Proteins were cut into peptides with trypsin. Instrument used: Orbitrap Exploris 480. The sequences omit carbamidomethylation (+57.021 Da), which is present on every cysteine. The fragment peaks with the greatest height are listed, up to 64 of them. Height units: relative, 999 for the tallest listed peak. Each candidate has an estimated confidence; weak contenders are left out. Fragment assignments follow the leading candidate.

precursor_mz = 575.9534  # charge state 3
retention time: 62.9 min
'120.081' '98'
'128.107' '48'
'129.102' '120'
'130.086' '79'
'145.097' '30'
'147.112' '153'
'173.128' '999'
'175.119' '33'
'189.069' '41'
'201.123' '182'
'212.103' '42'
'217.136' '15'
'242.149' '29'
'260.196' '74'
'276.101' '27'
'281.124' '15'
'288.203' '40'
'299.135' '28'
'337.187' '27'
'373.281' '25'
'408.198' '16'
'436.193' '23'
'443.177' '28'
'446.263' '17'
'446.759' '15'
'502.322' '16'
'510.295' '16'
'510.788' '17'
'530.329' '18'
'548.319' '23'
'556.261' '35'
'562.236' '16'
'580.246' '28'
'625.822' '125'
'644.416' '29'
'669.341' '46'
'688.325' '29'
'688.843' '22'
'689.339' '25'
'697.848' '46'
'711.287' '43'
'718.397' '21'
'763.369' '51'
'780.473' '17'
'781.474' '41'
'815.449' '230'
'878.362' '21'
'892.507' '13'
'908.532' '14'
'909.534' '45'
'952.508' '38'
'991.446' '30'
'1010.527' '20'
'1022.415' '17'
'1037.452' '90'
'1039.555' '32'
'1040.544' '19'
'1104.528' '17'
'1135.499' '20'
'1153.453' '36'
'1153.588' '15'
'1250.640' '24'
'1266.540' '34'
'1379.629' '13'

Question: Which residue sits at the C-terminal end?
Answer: K = lysine.

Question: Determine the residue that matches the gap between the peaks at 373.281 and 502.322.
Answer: Gap 129.041: glutamate (E), residue mass 129.043.

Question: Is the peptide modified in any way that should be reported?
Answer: No modifications to list.

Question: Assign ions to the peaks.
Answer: a2 at 173.128; y7 at 815.449; b2 at 201.123; y1 at 147.112; y11(2+) at 625.822; y1-H2O at 129.102; y1-NH3 at 130.086; y2 at 260.196; y14(2+) at 763.369; y12(2+) at 669.341; y13(2+) at 697.848; int. PN at 212.103; int. MG at 189.069; y8 at 952.508; int. PSEEL at 556.261; int. SPN at 299.135; int. PSEE at 443.177; int. MGS at 276.101; y13-NH3(2+) at 689.339; y3 at 373.281; y11 at 1250.640; int. PNSH at 436.193; y13-H2O(2+) at 688.843; y6 at 718.397; y4 at 502.322; int. SPN-H2O at 281.124; y10 at 1153.588

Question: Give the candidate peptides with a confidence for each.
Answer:
  SIMGSPNSHPSEELLK, probability 99%

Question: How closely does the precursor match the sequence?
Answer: The calculated m/z is 575.9541, so the error is -1.1 ppm.

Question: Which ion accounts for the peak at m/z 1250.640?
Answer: At m/z 1250.640 the ion is y11, which denotes the last 11 residues (PNSHPSEELLK), charge 1+.

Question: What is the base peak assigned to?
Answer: The ion observed at m/z 173.128 is a2. It represents the first 2 residues (SI), charge 1+, minus CO.

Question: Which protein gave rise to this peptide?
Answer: Serine/threonine-protein phosphatase 1 regulatory subunit 10 (PPP1R10, Q96QC0, Homo sapiens), residues 587 to 602; number of other genes with the same peptide: 1.